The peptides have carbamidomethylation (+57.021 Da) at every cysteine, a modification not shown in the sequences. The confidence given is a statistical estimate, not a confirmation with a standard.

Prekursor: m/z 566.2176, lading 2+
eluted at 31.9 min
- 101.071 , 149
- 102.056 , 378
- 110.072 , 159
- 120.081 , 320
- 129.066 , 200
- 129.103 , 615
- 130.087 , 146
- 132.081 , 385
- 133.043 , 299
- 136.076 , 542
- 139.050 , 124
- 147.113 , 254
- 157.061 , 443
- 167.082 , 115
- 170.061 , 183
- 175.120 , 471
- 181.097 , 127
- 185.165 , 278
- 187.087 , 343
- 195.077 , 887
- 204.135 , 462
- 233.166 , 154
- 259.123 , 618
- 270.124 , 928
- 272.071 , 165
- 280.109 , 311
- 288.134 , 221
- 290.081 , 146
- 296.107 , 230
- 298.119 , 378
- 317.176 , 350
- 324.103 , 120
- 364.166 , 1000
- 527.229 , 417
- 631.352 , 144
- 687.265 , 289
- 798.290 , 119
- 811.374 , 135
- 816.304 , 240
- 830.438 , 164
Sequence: EWECYCGK
Estimated confidence: firm, 99%
Next best: n/a
Formula: C48H66N12O16S2 | Theoretical neutral mass: 1130.4161 Da | Share of listed intensity explained: 41% | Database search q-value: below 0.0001 | Order not fixed by the main ion series: E1-W2
Peak annotations: 102.056: a1, 129.103: y1-H2O, 130.087: y1-NH3, 133.043: C(cam) immonium, 136.076: Y immonium, 147.113: y1, 204.135: y2, 288.134: a2, 298.119: b2-H2O, 364.166: y3, 527.229: y4, 687.265: y5, 798.290: y6-H2O, 816.304: y6

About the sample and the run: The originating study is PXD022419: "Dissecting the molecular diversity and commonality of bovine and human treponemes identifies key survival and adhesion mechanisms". Conditions of this sample: material: cell pellet. Digestion: trypsin. Data acquired on Q Exactive.